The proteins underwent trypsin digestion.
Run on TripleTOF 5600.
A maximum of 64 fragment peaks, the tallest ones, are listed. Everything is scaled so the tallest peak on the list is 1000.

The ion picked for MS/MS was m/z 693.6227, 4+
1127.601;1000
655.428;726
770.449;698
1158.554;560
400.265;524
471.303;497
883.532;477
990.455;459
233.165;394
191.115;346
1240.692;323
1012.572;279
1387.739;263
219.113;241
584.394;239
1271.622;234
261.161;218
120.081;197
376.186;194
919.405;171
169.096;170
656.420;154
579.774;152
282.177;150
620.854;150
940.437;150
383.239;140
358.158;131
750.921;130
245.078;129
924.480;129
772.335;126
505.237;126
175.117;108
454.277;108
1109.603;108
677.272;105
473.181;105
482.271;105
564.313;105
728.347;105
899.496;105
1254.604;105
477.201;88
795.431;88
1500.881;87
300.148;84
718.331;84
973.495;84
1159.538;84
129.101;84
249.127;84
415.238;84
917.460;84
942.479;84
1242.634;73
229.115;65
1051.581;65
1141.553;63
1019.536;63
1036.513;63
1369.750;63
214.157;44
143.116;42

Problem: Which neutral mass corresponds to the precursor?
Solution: That works out to 2770.462 Da: (m/z − 1.00728) × 4.

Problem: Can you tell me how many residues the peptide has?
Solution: Residue count: 25.

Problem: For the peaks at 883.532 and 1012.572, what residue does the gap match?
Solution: A difference of 129.040 is observed; it matches glutamate (E), residue mass 129.043.

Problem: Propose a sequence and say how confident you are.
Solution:
* AFEEAEKNAPAIIFIDELDAIAPKR | near certain, 99%

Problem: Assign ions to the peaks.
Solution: 1127.601 [y10+], 655.428 [y6+], 770.449 [y7+], 1158.554 [b11+], 400.265 [y3+], 471.303 [y4+], 883.532 [y8+], 990.455 [b9+], 233.165 [IF-CO internal], 191.115 [a2+], 1240.692 [y11+], 1012.572 [y9+], 1387.739 [y12+], 219.113 [b2+], 584.394 [y5+], 1271.622 [b12+], 261.161 [IF internal], 120.081 [imm(F)], 376.186 [FID internal], 919.405 [b8+], 169.096 [AP internal], 579.774 [b11++], 620.854 [y11++], 383.239 [y3-NH3+], 358.158 [IDE internal], 750.921 [y13++], 245.078 [DE internal], 175.117 [y1+], 454.277 [y4-NH3+], 1109.603 [y10-H2O+], 677.272 [b6+], 564.313 [y10++], 1254.604 [b12-NH3+], 477.201 [b4+], 229.115 [ID internal], 1369.750 [y12-H2O+]

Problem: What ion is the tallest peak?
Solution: The ion y10+ accounts for m/z 1127.601: the last 10 residues (DELDAIAPKR), charge 1+.

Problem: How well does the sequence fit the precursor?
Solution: Calculated m/z: 693.6208; error: +2.7 ppm.

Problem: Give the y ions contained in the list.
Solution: y1, y3, y4, y5, y6, y7, y8, y9, y10, y11, y12 and y13.

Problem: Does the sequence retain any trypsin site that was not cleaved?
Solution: n = 2; after K7 and K24.